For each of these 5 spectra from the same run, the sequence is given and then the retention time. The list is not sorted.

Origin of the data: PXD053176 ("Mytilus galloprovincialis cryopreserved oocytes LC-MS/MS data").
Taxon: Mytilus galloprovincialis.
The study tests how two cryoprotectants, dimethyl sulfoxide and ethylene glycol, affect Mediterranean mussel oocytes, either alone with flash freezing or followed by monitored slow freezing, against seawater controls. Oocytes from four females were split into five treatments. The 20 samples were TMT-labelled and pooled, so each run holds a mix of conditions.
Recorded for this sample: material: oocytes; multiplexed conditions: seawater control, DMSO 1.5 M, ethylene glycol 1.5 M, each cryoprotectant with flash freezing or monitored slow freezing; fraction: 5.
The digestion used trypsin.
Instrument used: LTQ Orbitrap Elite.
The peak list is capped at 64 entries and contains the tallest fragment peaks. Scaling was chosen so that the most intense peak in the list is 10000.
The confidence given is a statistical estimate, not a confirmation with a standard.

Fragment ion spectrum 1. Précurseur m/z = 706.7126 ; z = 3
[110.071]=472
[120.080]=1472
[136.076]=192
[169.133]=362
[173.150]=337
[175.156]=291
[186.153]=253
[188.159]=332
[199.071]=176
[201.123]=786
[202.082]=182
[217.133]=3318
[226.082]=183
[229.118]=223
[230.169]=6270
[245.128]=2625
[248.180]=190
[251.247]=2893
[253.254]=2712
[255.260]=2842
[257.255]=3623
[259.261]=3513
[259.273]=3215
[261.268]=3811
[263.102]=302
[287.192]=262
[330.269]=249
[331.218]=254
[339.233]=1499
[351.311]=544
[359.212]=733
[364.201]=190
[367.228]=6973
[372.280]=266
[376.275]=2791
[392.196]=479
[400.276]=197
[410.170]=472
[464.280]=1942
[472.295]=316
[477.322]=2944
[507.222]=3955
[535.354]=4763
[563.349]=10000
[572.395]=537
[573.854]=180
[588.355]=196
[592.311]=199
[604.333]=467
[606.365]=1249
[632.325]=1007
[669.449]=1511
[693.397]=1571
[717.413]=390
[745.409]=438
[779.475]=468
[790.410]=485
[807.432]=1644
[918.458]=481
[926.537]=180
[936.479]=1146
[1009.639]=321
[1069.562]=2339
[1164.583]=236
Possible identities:
#1 (tmt)-HPVPFFDIENSETK(tmt) (0.99)
Ions assigned: 376.275 [y1]; 477.322 [y2]; 606.365 [y3]; 693.397 [y4]; 807.432 [y5]; 936.479 [y6]; 1164.583 [y8]; 367.228 [b1]; 464.280 [b2]; 563.349 [b3]; 1069.562 [b7]; 588.355 [y3-H2O]; 790.410 [y5-NH3]; 339.233 [a1]; 535.354 [a3]; 201.123 [int DI-CO]; 202.082 [int NS]; 217.133 [int PF-CO]; 229.118 [int DI]; 245.128 [int PF]; 263.102 [int FD]; 392.196 [int PFF]; 410.170 [int FFD]; 507.222 [int PFFD]; 110.071 [Imm-H]; 120.080 [Imm-F]; 230.169 [tag ion]
Probable co-eluting peptide: (tmt)-ELC(cam)LPPVK(tmt), charge 2, m/z 707.43; its peaks: 472.295 [b2]; 572.395 [y3]; 632.325 [b3]; 669.449 [y4]; 745.409 [b4]
Elution time: 124.1 minutes

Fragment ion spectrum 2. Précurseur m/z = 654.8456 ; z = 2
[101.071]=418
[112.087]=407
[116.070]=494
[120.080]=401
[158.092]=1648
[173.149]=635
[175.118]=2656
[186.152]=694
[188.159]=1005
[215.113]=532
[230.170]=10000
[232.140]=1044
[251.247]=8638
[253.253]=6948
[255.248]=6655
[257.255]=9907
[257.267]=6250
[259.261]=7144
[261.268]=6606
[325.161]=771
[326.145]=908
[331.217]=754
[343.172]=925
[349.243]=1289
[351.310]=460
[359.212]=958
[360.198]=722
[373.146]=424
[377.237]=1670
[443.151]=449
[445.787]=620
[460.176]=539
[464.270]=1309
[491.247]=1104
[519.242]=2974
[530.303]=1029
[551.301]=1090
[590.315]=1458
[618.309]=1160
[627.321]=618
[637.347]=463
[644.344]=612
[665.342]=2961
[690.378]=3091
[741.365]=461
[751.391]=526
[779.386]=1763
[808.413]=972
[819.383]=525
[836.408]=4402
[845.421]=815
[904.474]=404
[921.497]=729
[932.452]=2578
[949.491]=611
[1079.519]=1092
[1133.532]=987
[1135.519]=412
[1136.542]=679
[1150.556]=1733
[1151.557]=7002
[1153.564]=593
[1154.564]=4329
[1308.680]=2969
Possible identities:
#1 (tmt)-FSSNNGIQGR (0.99)
Ions assigned: 175.118 [y1]; 232.140 [y2]; 360.198 [y3]; 530.303 [y5]; 644.344 [y6]; 845.421 [y8]; 932.452 [y9]; 377.237 [b1]; 464.270 [b2]; 551.301 [b3]; 665.342 [b4]; 779.386 [b5]; 836.408 [b6]; 949.491 [b7]; 158.092 [y1-NH3]; 215.113 [y2-NH3]; 343.172 [y3-NH3]; 627.321 [y6-NH3]; 741.365 [y7-NH3]; 819.383 [b6-NH3]; 349.243 [a1]; 637.347 [a4]; 751.391 [a5]; 808.413 [a6]; 921.497 [a7]; 1308.680 [precursor]; 373.146 [int SNNG]; 101.071 [Imm-Q]; 112.087 [Imm-R-NH3]; 120.080 [Imm-F]; 230.170 [tag ion]
Elution time: 73.9 minutes

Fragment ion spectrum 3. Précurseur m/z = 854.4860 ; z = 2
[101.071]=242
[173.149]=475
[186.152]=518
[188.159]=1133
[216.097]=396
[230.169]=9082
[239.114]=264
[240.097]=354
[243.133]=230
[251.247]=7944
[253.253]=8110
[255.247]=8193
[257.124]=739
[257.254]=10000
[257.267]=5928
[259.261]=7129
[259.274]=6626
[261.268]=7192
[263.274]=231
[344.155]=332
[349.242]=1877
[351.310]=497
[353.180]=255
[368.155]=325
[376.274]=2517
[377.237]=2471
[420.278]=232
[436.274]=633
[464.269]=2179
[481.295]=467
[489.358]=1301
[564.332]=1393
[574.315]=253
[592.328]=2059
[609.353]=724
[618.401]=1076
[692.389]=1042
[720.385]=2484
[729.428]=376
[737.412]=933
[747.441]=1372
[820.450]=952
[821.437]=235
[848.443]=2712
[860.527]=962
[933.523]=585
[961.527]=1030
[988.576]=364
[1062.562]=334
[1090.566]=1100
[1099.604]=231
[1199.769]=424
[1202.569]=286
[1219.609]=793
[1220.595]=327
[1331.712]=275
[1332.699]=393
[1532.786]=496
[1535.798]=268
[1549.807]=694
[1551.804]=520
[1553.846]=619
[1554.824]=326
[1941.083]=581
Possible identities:
#1 (tmt)-FSQQQLEELK(tmt) (0.99)
Ions assigned: 376.274 [y1]; 489.358 [y2]; 618.401 [y3]; 747.441 [y4]; 860.527 [y5]; 988.576 [y6]; 377.237 [b1]; 464.269 [b2]; 592.328 [b3]; 720.385 [b4]; 848.443 [b5]; 961.527 [b6]; 1090.566 [b7]; 1219.609 [b8]; 1332.699 [b9]; 729.428 [y4-H2O]; 574.315 [b3-H2O]; 349.242 [a1]; 436.274 [a2]; 564.332 [a3]; 692.389 [a4]; 820.450 [a5]; 344.155 [int SQQ]; 101.071 [Imm-Q]; 230.169 [tag ion]
Elution time: 125.0 minutes

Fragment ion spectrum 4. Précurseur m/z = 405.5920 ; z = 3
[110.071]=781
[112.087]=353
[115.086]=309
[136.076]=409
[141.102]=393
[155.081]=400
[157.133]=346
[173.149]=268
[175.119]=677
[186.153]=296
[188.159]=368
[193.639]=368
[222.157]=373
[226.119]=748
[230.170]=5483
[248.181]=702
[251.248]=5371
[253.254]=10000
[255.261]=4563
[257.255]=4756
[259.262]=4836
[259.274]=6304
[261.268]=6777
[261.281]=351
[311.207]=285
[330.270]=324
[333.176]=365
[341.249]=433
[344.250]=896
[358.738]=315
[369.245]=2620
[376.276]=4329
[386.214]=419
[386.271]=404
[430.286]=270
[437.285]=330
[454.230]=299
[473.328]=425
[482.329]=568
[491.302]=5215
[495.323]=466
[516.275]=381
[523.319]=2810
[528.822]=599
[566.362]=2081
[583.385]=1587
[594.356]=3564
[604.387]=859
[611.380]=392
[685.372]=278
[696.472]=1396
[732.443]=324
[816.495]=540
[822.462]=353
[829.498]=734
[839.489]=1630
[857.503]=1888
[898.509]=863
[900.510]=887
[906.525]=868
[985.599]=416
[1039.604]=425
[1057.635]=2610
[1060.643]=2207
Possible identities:
#1 (tmt)-RPGAIDK(tmt) (0.99)
Ions assigned: 376.276 [y1]; 491.302 [y2]; 604.387 [y3]; 732.443 [y5]; 829.498 [y6]; 386.271 [b1]; 193.639 [b1^2]; 611.380 [b4]; 839.489 [b6]; 523.319 [b3-NH3]; 594.356 [b4-NH3]; 822.462 [b6-NH3]; 583.385 [a4]; 226.119 [int PGA]; 454.230 [int PGAID]; 112.087 [Imm-R-NH3]; 230.170 [tag ion]
Elution time: 61.0 minutes

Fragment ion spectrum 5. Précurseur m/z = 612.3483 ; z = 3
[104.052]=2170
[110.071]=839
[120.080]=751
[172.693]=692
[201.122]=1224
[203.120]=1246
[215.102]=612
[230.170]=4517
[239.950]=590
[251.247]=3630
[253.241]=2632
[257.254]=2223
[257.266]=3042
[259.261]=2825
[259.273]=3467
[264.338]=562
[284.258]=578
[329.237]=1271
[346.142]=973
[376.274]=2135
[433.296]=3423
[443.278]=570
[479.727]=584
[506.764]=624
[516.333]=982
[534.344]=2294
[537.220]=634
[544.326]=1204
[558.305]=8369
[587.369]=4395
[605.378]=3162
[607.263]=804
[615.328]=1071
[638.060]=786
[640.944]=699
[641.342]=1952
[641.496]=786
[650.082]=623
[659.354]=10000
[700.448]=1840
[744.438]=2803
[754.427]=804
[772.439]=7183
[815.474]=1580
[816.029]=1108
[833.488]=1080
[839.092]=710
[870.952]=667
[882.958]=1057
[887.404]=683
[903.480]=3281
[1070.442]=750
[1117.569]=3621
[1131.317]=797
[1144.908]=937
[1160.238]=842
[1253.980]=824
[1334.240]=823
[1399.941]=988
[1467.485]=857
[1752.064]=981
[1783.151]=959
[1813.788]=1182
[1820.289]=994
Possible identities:
#1 (tmt)-VNDTIMVDIATGK(tmt) (0.99)
Ions assigned: 376.274 [y1]; 433.296 [y2]; 534.344 [y3]; 605.378 [y4]; 833.488 [y6]; 329.237 [b1]; 443.278 [b2]; 558.305 [b3]; 659.354 [b4]; 772.439 [b5]; 903.480 [b6]; 1117.569 [b8]; 516.333 [y3-H2O]; 587.369 [y4-H2O]; 700.448 [y5-H2O]; 815.474 [y6-H2O]; 641.342 [b4-H2O]; 754.427 [b5-H2O]; 744.438 [a5]; 215.102 [int VD]; 346.142 [int MVD]; 104.052 [Imm-M]; 230.170 [tag ion]
Elution time: 146.8 minutes